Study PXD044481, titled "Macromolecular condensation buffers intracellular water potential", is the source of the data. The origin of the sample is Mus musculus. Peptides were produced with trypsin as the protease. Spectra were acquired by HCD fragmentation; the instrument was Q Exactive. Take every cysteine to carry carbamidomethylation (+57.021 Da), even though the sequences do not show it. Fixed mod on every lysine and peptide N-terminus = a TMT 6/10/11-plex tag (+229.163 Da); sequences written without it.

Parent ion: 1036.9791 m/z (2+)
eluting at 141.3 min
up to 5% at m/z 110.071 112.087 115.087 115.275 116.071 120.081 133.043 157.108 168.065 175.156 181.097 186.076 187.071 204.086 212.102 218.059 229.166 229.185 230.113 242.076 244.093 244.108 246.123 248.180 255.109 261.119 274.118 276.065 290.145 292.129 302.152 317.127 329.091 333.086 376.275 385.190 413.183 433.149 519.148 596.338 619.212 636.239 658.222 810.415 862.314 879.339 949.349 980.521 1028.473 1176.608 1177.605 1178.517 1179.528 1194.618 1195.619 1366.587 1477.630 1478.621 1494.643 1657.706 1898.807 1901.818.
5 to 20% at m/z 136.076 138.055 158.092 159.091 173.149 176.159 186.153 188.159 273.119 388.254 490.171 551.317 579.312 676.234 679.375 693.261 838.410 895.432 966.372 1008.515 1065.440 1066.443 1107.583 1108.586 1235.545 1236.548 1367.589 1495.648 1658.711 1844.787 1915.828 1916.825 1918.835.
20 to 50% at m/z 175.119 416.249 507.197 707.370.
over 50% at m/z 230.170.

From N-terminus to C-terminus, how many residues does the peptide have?
15 amino acid residues.

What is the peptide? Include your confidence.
{"WYQMGIVSWGEGCDR": "99%"}

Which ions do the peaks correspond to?
175.119 [y1], 290.145 [y2], 507.197 [y4], 636.239 [y5], 693.261 [y6], 879.339 [y7], 966.372 [y8], 1065.440 [y9], 1178.517 [y10], 1235.545 [y11], 1366.587 [y12], 1494.643 [y13], 1657.706 [y14], 416.249 [b1], 579.312 [b2], 707.370 [b3], 838.410 [b4], 895.432 [b5], 1008.515 [b6], 1107.583 [b7], 1194.618 [b8], 157.108 [y1-H2O], 158.092 [y1-NH3], 273.119 [y2-NH3], 433.149 [y3-NH3], 490.171 [y4-NH3], 619.212 [y5-NH3], 676.234 [y6-NH3], 862.314 [y7-NH3], 949.349 [y8-NH3], 1477.630 [y13-NH3], 1176.608 [b8-H2O], 388.254 [a1], 551.317 [a2], 679.375 [a3], 810.415 [a4], 980.521 [a6], 1028.473 [parent-NH3^2+], 187.071 [internal-GE], 218.059 [internal-GC], 244.093 [internal-GEG], 244.108 [internal-WG], 246.123 [internal-SW-CO], 274.118 [internal-SW], 276.065 [internal-CD], 292.129 [internal-YQ], 302.152 [internal-MGI], 317.127 [internal-QMG], 333.086 [internal-GCD], 112.087 [R-NH3 immonium], 133.043 [C(cam) immonium], 136.076 [Y immonium], 159.091 [W immonium], 230.170 [tag ion], 1066.443 [y9 13C], 1108.586 [b7 13C], 1177.605 [b8-H2O 13C], 1179.528 [y10 13C], 1236.548 [y11 13C], 1478.621 [y13-NH3 13C]

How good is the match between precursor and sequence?
The deviation from the calculated m/z of 1036.9796 is -0.5 ppm.

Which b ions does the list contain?
b1, b2, b3, b4, b5, b6, b7 and b8.

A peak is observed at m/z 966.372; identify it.
The annotation at m/z 966.372 is y8, which stands for the last 8 residues (SWGEGCDR), charge 1+.